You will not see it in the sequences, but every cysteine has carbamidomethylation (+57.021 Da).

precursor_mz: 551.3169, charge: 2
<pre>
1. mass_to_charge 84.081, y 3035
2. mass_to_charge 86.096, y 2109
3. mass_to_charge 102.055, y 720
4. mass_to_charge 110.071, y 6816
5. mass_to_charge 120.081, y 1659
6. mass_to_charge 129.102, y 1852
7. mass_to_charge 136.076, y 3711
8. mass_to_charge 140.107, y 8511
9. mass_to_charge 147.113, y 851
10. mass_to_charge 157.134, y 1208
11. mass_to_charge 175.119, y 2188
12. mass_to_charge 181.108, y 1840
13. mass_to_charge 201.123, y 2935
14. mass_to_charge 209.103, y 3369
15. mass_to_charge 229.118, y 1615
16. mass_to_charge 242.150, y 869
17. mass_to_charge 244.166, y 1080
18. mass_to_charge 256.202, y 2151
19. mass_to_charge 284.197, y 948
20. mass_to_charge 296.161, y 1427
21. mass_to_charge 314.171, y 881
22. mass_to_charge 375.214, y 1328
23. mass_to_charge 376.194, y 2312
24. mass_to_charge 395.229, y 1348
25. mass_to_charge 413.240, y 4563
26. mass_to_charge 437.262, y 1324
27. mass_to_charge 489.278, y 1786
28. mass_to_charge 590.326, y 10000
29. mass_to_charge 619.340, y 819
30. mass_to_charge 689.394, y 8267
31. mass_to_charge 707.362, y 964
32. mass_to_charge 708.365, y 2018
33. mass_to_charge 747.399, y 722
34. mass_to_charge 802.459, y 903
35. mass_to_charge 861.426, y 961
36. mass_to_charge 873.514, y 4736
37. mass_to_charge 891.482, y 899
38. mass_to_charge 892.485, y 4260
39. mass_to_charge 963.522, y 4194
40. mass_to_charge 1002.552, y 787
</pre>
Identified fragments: {"175.119": "y1 +R", "376.194": "y3 +SN", "489.278": "y4 +I", "590.326": "y5 +T", "689.394": "y6 +V", "873.514": "y7 +K(prop)", "437.262": "y7++", "1002.552": "y8 +E", "229.118": "b2 +VE", "413.240": "b3 +K(prop)", "395.229": "b3-H2O", "201.123": "a2", "256.202": "int K(prop)V-CO", "284.197": "int K(prop)V", "296.161": "int EK(prop)-H2O", "314.171": "int EK(prop)", "86.096": "immonium L/I", "102.055": "immonium E"}
Peptide call: VEK(prop)VTISNR (prob. 90%)
Modifications: propionylation on K3
Chemical formula: C47H84N14O16
Monoisotopic mass: 1100.6190 Da
Share of listed intensity explained: 49%
Bond coverage: 7 of 8
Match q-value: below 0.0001
Order not fixed by the main ion series: S7-N8

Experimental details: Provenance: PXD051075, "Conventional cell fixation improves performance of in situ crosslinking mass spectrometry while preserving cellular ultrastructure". Organisms in this study: Escherichia coli and Homo sapiens. Conditions of this sample: strain: A549; material: cells; treatment: 4% formaldehyde fixation; dose: 1 mM labeling reagent; time: 30 min labeling; medium: Ham's F-12K with 10% FBS. For digestion, trypsin was used. Data were collected with HCD fragmentation on Orbitrap Eclipse.